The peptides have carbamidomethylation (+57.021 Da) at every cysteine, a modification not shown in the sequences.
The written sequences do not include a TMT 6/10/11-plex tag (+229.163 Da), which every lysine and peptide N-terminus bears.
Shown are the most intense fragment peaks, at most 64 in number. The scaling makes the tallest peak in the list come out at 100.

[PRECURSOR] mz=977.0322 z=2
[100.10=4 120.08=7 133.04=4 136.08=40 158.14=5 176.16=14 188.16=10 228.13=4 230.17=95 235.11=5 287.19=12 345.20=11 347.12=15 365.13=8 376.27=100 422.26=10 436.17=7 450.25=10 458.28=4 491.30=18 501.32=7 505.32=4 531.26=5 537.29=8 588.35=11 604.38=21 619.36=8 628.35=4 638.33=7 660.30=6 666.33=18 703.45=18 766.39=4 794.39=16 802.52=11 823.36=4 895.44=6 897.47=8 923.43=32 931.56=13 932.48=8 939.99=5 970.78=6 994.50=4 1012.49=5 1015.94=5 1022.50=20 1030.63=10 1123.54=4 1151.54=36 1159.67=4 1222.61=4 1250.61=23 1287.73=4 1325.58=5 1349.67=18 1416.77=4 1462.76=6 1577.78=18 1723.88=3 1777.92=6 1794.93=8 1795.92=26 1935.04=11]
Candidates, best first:
1. GYSEQEVEVVLDK - 99%
Modifications: only the fixed ones | Chemical formula: C81[13C]8H143N17[15N]2O29 | Calculated monoisotopic mass: 1952.0508 Da | Error: -0.5 ppm | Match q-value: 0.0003 | Protein: Cullin family profile domain-containing protein (NEMVEDRAFT_v1g191273, A7SM65) | Protein positions: 341-353 | Taxon: Nematostella vectensis | Order not shown by the fragments: none
Explained peaks: Y immonium = 136.08, intact tag = 230.17, b1 = 287.19, y1 = 376.27, a2 = 422.26, b2 = 450.25, y2 = 491.30, b3 = 537.29, y3 = 604.38, a4 = 638.33, b4 = 666.33, y4 = 703.45, a5 = 766.39, b5 = 794.39, y5 = 802.52, a6 = 895.44, b6 = 923.43, y6 = 931.56, a7 = 994.50, b7 = 1022.50, y7 = 1030.63, a8 = 1123.54, b8 = 1151.54, y8 = 1159.67, a9 = 1222.61, b9 = 1250.61, y9 = 1287.73, b10 = 1349.67, y10 = 1416.77, b11 = 1462.76, b12 = 1577.78

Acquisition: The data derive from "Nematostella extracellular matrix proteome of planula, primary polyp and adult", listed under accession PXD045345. Derived from Nematostella vectensis. Sample conditions: material: decellularized mesoglea (extracellular matrix). Digestion: trypsin. Mass spectrometer: Q Exactive.